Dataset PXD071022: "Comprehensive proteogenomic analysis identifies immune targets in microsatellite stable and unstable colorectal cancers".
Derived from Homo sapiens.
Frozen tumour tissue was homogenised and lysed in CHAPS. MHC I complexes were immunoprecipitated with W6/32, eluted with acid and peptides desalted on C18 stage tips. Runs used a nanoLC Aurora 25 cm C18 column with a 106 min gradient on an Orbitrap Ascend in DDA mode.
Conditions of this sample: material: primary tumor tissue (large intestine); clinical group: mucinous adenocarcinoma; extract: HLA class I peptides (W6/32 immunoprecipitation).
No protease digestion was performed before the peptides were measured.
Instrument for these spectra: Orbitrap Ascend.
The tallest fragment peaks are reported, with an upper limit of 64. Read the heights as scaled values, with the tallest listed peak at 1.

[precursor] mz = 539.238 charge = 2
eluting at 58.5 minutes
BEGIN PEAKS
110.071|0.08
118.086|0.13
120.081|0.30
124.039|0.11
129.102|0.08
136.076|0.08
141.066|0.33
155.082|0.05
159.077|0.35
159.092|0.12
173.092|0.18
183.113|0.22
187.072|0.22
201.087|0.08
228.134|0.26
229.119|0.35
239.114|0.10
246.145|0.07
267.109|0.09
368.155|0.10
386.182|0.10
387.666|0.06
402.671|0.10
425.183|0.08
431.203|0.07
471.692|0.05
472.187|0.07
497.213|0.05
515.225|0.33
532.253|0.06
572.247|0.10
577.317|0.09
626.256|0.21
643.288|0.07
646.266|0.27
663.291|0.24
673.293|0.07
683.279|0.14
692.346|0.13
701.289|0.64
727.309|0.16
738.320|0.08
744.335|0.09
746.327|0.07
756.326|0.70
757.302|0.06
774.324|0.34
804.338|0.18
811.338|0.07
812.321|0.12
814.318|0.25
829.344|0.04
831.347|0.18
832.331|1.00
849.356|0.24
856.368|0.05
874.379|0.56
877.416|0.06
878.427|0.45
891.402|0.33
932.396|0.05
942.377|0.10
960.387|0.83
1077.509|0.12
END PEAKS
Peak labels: y1 118.086; y2 246.145; y5 643.288; y6 744.335; y7 891.402; b2 187.072; b5 572.247; b6 701.289; b7 832.331; b8 960.387; y2-H2O 228.134; y2-NH3 229.119; y5-NH3 626.256; y6-NH3 727.309; y7-NH3 874.379; b6-H2O 683.279; b7-H2O 814.318; b8-H2O 942.377; b8-H2O++ 471.692; b8-NH3++ 472.187; a2 159.077; a6 673.293; a7 804.338; a8 932.396; internal TH 239.114; internal HE 267.109; internal THE 368.155; internal FTH 386.182; internal EFTH 515.225; immonium H 110.071; immonium F 120.081
Interpretation: GEFTHEMQV
Estimated confidence: firm
Other possibilities: none close
Chemical formula: C46H68N12O16S | Bonds covered: 7 of 8 | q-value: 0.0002 | Taxon: Homo sapiens | Observed mass: 1076.461 Da | Stretches of unproven order: G1-E2